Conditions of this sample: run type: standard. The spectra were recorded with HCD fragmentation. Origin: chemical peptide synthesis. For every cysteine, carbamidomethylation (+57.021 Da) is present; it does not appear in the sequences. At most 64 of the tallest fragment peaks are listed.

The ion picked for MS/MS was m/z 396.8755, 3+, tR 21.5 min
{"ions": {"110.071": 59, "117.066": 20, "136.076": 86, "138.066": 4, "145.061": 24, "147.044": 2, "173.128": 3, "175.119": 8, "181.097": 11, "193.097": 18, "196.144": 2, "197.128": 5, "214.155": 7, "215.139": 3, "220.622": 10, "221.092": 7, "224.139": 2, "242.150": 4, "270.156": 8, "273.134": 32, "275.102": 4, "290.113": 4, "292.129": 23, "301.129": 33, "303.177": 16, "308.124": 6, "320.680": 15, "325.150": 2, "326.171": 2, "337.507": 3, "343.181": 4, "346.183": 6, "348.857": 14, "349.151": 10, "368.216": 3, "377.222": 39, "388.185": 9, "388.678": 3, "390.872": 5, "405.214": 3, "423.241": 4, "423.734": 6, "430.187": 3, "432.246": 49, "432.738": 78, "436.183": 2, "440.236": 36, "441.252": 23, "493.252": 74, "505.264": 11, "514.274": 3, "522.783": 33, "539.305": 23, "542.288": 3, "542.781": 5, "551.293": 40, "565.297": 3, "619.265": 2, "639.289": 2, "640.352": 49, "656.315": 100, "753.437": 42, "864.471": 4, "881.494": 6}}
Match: SGYQLTVHQR
Assignment confidence: very strong, 99%
Modified residues: none
Calculated monoisotopic mass: 1187.6047 Da
Error: -0.0 ppm
Backbone bonds with an ion: 9 of 9
Residues whose order the peaks leave open: none
Fragment annotation: [(175.119, "y(1)"), (303.177, "y(2)"), (440.236, "y(3)"), (220.622, "y(3)(2+)"), (539.305, "y(4)"), (270.156, "y(4)(2+)"), (640.352, "y(5)"), (320.680, "y(5)(2+)"), (753.437, "y(6)"), (377.222, "y(6)(2+)"), (881.494, "y(7)"), (441.252, "y(7)(2+)"), (522.783, "y(8)(2+)"), (348.857, "y(8)(3+)"), (551.293, "y(9)(2+)"), (145.061, "b(2)"), (308.124, "b(3)"), (436.183, "b(4)"), (368.216, "y(6)-H2O(2+)"), (864.471, "y(7)-NH3"), (432.246, "y(7)-H2O(2+)"), (432.738, "y(7)-NH3(2+)"), (514.274, "y(8)-NH3(2+)"), (542.288, "y(9)-H2O(2+)"), (542.781, "y(9)-NH3(2+)"), (290.113, "b(3)-H2O"), (117.066, "a(2)"), (390.872, "prec-H2O(3+)"), (193.097, "int GY-CO"), (197.128, "int LT-H2O"), (214.155, "int QL-CO"), (215.139, "int LT"), (221.092, "int GY"), (242.150, "int QL"), (292.129, "int YQ"), (349.151, "int GYQ"), (405.214, "int YQL"), (110.071, "H immonium"), (136.076, "Y immonium")]